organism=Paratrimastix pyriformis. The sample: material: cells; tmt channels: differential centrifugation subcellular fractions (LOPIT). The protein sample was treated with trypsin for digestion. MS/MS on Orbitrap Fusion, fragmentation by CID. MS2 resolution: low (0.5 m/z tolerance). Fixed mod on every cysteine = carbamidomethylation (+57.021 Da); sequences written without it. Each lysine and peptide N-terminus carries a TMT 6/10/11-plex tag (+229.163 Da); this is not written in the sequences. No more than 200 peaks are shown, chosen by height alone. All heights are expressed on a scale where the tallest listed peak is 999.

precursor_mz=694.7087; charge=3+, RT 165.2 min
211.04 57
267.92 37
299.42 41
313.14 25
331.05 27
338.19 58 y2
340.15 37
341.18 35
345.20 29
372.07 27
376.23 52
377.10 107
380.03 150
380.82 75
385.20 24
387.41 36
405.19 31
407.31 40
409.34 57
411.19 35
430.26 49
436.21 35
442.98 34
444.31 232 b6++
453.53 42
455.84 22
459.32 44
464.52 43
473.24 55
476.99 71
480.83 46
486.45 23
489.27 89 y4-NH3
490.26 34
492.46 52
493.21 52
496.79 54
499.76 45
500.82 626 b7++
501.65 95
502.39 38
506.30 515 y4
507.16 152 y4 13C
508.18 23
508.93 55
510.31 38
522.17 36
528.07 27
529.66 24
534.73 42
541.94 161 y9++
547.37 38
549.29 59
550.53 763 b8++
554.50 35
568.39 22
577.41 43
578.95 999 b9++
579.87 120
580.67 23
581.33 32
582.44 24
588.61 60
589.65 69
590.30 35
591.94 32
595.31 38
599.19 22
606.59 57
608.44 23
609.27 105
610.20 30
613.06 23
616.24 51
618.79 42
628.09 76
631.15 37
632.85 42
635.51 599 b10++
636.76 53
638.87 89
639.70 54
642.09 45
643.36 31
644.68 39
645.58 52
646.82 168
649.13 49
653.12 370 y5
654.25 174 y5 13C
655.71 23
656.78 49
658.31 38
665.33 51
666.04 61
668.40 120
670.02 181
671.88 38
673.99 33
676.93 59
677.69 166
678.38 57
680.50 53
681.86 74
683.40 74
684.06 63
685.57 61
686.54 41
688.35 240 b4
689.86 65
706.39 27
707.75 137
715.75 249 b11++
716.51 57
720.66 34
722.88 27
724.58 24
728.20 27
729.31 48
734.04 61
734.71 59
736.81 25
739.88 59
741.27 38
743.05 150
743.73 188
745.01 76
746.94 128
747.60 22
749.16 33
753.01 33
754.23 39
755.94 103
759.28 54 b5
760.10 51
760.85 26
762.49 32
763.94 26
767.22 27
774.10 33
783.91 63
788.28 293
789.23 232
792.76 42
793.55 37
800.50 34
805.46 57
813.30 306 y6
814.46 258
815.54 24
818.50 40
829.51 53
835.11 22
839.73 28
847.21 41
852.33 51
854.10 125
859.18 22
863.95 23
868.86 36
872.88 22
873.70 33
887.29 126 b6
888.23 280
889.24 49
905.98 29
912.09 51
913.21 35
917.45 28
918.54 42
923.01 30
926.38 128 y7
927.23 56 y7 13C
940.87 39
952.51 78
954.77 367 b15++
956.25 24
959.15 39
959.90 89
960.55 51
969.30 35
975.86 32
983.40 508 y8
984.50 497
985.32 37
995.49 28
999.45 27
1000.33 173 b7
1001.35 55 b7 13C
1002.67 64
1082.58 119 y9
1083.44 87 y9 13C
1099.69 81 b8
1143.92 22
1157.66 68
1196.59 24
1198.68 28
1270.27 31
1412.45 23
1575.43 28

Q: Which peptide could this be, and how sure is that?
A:
1) MEVVAQLVGLCFPAYR, probability 99%

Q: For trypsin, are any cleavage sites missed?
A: The peptide contains none.

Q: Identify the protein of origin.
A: Receptor expression-enhancing protein 5/6 (PAPYR_5862, A0ABQ8UJ66), residues 319 to 334.

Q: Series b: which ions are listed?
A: b4, b5, b6, b7, b8, b9, b10, b11 and b15.

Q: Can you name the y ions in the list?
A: y2, y4, y5, y6, y7, y8 and y9.